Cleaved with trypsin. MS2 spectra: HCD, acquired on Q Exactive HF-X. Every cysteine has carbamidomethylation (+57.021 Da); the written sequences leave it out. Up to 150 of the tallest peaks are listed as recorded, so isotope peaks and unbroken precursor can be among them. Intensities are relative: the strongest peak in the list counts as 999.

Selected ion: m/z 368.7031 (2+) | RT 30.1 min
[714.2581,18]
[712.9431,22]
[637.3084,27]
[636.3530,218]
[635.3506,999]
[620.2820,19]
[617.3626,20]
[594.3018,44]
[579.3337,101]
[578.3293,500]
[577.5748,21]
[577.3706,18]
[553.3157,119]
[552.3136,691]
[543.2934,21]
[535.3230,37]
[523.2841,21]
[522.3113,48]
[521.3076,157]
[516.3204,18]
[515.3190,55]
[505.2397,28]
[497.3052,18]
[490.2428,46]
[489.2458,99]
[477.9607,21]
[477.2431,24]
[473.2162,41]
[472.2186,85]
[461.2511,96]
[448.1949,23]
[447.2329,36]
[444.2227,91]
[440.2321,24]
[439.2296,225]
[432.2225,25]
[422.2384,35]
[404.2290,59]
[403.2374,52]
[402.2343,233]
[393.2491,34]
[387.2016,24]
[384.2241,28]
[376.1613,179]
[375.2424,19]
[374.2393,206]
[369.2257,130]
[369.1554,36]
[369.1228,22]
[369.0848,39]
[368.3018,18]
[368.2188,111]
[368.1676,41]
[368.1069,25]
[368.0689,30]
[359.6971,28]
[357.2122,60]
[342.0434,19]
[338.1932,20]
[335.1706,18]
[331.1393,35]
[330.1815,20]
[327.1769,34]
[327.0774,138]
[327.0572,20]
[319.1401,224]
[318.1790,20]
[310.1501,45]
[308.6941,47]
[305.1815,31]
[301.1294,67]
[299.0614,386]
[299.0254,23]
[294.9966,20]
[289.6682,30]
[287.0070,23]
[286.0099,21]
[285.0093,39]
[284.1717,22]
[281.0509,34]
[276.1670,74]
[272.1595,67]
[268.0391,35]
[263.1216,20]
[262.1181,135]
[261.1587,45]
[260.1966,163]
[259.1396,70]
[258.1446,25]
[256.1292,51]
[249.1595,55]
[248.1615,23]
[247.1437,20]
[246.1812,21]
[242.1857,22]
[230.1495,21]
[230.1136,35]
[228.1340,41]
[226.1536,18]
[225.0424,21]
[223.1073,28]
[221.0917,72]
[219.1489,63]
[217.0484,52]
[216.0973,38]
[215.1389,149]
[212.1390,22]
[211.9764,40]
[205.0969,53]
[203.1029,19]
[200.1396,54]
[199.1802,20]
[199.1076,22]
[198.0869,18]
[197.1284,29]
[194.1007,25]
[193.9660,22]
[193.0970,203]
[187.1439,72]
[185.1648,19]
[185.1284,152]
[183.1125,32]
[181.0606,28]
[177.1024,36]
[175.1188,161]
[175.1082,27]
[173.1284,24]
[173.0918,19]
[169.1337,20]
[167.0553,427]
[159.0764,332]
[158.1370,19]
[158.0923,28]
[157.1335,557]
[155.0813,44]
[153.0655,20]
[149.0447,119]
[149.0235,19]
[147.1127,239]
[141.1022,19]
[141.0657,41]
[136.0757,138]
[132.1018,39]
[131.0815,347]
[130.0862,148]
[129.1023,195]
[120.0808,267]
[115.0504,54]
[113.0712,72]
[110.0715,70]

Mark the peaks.
ion	m/z
y1	147.1127
y2	260.1966
y3	374.2393
y4	521.3076
y4 2+	261.1587
y5	578.3293
y5 2+	289.6682
y6	635.3506
y6 2+	318.1790
b2	159.0764
b3	216.0973
y1-H2O	129.1023
y1-NH3	130.0862
y2-H2O	242.1857
y3-NH3	357.2122
b2-H2O	141.0657
b3-H2O	198.0869
a2	131.0815
precursor-H2O 2+	359.6971
int(GGF)	262.1181
int(GFN)	319.1401
int(GGFN)	376.1613
int(GFNI)	432.2225
imm. F	120.0808
int(GGF) M+1	263.1216
y3 M+1	375.2424
y4 M+1	522.3113
y5 M+1	579.3337
y6 M+1	636.3530

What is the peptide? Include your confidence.
TGGFNIK
Confidence: 0.99